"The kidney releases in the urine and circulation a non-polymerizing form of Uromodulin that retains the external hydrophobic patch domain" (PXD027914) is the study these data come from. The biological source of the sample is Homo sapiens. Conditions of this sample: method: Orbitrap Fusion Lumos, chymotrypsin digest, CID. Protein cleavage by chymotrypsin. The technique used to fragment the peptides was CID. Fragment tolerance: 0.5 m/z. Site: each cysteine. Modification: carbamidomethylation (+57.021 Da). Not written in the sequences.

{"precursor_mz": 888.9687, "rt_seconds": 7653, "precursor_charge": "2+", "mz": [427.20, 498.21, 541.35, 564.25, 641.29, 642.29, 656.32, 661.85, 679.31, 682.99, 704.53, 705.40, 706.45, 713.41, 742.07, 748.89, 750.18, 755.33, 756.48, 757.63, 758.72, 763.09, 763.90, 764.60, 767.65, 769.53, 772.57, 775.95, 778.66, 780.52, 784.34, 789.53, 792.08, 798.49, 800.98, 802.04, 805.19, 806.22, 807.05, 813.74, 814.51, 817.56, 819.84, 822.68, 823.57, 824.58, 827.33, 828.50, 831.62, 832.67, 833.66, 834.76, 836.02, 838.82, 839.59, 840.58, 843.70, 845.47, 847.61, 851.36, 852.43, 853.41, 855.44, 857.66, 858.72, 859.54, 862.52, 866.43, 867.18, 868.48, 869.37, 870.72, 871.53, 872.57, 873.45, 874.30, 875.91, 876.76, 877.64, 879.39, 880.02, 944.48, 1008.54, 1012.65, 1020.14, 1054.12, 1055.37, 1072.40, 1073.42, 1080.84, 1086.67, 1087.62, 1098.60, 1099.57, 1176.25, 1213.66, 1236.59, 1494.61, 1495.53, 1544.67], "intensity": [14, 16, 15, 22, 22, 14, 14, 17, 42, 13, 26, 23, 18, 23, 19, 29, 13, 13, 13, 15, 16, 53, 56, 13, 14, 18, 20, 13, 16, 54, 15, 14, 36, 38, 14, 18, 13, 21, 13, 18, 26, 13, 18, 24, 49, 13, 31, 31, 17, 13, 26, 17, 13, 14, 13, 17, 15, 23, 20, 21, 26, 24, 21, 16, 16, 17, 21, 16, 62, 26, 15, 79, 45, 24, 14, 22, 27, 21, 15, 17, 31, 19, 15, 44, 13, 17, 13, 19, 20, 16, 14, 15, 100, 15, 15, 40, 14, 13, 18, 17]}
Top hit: TKLVVDLTDIDPDVAY - 99%
Mass error: +2.0 ppm
Bonds covered: 7 of 15
From protein: Leukotriene A-4 hydrolase (LTA4H, P09960)
Residues: 364-379
Measured neutral mass: 1775.923 Da
Assignments:
541.35  b5
564.25  y5
656.32  b6
679.31  y6
763.09  b14^2
769.53  b7
798.49  b15^2
880.02  prec-H2O^2
1008.54  y9
1098.60  b10
1099.57  b10 M+1
1213.66  b11
1236.59  y11